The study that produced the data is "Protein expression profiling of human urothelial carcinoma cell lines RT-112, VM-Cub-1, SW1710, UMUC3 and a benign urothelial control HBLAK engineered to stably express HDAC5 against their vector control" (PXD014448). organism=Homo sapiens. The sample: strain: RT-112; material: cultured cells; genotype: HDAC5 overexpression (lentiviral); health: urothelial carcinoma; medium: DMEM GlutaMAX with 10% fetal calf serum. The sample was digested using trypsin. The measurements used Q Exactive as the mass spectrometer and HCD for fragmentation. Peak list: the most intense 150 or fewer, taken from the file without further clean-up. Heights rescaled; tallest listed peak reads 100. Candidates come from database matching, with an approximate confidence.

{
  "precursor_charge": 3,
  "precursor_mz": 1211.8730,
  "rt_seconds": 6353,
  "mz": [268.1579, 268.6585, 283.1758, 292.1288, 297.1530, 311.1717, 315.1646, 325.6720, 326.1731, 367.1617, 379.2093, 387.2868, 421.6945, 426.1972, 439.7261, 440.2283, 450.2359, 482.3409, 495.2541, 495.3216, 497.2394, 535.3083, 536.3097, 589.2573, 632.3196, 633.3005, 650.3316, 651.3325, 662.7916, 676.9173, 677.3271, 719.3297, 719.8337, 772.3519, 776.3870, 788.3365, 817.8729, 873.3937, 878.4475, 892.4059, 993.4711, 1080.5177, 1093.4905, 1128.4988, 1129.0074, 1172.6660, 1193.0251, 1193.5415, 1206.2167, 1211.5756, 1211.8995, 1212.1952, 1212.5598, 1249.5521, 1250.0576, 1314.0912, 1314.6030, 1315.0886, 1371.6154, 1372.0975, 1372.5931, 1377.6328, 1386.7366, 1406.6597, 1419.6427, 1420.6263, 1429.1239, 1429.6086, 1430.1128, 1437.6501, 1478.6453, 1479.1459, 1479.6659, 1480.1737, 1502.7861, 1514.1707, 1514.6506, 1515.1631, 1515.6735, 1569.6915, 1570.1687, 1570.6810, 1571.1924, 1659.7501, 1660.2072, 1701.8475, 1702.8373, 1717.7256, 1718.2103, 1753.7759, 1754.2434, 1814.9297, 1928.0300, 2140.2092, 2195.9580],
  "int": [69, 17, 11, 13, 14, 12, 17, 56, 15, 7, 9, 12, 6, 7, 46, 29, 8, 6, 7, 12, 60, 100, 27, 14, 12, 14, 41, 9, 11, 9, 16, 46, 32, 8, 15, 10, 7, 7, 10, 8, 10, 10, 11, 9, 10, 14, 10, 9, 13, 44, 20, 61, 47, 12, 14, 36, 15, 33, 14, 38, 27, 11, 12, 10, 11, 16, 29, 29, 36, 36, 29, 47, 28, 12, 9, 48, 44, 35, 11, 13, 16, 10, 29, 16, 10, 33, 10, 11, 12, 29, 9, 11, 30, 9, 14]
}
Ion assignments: 535.3083 (y4) | 268.1579 (y4^2) | 650.3316 (y5 +D) | 325.6720 (y5^2) | 878.4475 (y7 +ID) | 439.7261 (y7^2) | 993.4711 (y8 +D) | 497.2394 (y8^2) | 662.7916 (y11^2 +SED) | 1437.6501 (y12 +I) | 719.3297 (y12^2) | 1128.4988 (y19^2) | 1193.0251 (y20^2 +E) | 1249.5521 (y21^2 +I) | 1314.0912 (y22^2 +E) | 1371.6154 (y23^2 +D) | 1429.1239 (y24^2 +D) | 1478.6453 (y25^2 +V) | 1514.1707 (y26^2 +A) | 1659.7501 (y28^2 +YQ) | 315.1646 (b3 +KAD) | 677.3271 (b6 +YQA) | 776.3870 (b7 +V) | 1377.6328 (b12) | 2195.9580 (b19) | 632.3196 (y5-18) | 633.3005 (y5-17) | 1419.6427 (y12-18) | 1420.6263 (y12-17) | 1569.6915 (y27-17^2) | 297.1530 (b3-18) | 589.2573 (b5-17) | 873.3937 (b8-18) | 292.1288 (int. YQ) | 268.6585 (y4^2 M+1) | 326.1731 (y5^2 M+1) | 440.2283 (y7^2 M+1) | 536.3097 (y4 M+1) | 651.3325 (y5 M+1) | 719.8337 (y12^2 M+1) | 1129.0074 (y19^2 M+1) | 1250.0576 (y21^2 M+1) | 1314.6030 (y22^2 M+1) | 1479.1459 (y25^2 M+1)
First choice: KADYQAVDDEIEANLEEFDISEDDIDDGFRR with an M+1 precursor
Certainty: strong
Theoretical neutral mass: 3631.6074 Da | Explained intensity: 54% | Cleavages seen: 15 of 30 | From protein: Calpain-2 catalytic subunit (CAPN2, P17655) | Residues: 506-536 | Order not fixed by the main ion series: K1-D3, Y4-Q5, A13-D19, S21-D23, I25-D26, G28-R31